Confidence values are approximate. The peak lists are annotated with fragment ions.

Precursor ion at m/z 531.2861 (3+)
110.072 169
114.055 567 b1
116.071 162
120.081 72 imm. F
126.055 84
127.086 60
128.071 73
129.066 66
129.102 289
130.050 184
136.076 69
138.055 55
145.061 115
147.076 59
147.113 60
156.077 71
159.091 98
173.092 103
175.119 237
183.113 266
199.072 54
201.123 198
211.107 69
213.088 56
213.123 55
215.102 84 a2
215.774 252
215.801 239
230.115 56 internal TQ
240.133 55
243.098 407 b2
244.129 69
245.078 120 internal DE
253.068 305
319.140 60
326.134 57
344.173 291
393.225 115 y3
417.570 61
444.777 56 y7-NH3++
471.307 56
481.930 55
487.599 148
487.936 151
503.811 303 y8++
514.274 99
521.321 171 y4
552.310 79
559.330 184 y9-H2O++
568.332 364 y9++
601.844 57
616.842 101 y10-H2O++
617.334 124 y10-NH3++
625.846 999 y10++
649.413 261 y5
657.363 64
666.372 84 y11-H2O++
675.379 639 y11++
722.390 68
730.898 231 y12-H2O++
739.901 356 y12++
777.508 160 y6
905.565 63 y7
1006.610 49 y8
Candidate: (+42.01)-AEVDETQKKKRAF
Estimated confidence: firm
Elemental formula: C69H114N20O23
Precursor mass error: -0.1 ppm
Intensity explained: 54%
Cleavages seen: 10 of 12
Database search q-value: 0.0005
Protein match: 40S ribosomal protein S15 (HERILL_LOCUS1329, A0A7R8YLZ1)
Protein positions: 2-14
Organism: Hermetia illucens
Neutral mass: 1590.836 Da

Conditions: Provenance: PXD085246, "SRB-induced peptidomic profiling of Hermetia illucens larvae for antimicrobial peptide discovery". Sample species: Hermetia illucens. Conditions of this sample: material: whole larvae; time: fifth-instar larvae, 24 h after challenge; treatment: untreated control; extract: 8 M urea lysate, ultrafiltration filtrate (peptides). Enzyme: none (no digestion step). Spectra were acquired by HCD fragmentation; the instrument was Q Exactive HF-X.